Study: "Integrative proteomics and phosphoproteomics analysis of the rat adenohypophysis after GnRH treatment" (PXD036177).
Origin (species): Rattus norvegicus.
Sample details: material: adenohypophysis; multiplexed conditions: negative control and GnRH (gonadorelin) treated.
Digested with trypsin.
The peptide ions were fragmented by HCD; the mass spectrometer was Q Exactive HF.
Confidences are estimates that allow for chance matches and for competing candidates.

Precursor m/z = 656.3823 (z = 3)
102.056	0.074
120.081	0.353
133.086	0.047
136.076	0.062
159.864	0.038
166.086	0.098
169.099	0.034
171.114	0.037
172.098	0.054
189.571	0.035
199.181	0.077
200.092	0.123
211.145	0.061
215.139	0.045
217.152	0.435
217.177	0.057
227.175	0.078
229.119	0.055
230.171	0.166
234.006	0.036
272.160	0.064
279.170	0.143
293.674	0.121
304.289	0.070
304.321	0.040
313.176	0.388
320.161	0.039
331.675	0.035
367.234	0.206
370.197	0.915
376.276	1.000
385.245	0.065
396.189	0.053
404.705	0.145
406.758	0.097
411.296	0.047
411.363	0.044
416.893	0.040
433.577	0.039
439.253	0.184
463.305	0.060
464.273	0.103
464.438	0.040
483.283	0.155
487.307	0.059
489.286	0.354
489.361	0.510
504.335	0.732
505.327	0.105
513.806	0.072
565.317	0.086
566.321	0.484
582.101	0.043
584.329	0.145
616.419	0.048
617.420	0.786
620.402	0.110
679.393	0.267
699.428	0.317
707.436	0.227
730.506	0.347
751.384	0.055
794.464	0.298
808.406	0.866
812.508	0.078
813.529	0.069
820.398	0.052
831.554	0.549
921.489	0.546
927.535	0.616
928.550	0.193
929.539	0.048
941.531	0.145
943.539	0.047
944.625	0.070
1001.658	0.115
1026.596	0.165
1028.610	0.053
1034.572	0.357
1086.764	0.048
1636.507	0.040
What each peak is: imm F 120.08; whole tag 230.17; y1 376.28; PLLD internal 439.25; b3 489.29; y2 489.36; y3 620.40; b5 699.43; y4 707.44; y5 794.46; b6 812.51; b7 927.54; y6 941.53; b8 1026.60
Best match: [TMT6plex]-STAPLLDVFSSMLK[TMT6plex] [secure, 99%]
From protein: Death-inducer obliterator 1 (Dido1, A0A8I5ZXE0); Organism: Rattus norvegicus